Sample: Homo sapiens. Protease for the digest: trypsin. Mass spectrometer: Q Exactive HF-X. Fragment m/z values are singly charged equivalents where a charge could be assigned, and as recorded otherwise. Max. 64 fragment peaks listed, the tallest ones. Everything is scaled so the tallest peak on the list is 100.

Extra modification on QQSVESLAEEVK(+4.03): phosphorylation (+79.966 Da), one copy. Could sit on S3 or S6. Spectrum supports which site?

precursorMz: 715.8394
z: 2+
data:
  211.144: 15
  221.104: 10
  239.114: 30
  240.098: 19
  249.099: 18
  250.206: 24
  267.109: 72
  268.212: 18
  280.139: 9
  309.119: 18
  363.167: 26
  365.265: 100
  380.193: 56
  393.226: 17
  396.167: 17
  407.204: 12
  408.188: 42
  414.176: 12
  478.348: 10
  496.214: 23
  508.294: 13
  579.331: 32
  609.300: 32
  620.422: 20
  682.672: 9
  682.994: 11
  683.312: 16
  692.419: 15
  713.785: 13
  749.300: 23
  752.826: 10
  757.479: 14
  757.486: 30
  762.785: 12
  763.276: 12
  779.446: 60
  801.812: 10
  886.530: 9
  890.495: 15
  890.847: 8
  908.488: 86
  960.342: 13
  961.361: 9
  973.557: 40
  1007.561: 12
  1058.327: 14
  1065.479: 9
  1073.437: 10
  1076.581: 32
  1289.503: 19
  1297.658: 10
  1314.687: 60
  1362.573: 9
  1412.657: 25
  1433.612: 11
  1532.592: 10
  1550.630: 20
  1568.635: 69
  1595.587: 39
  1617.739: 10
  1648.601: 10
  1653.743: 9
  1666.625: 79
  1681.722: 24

y7+ at 779.446, y8+ at 908.488 and y9+ at 1007.561: consistent with S3, not with S6. Site: S3. Peptide: QQS(+79.97)VESLAEEVK(+4.03).

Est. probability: 99%
Identified fragments:
m/z 250.206: y2+
m/z 508.294: y4+
m/z 579.331: y5+
m/z 692.419: y6+
m/z 779.446: y7+
m/z 908.488: y8+
m/z 1007.561: y9+
m/z 1076.581: y10-H3PO4+
m/z 239.114: b2-H2O+
m/z 240.098: b2-NH3+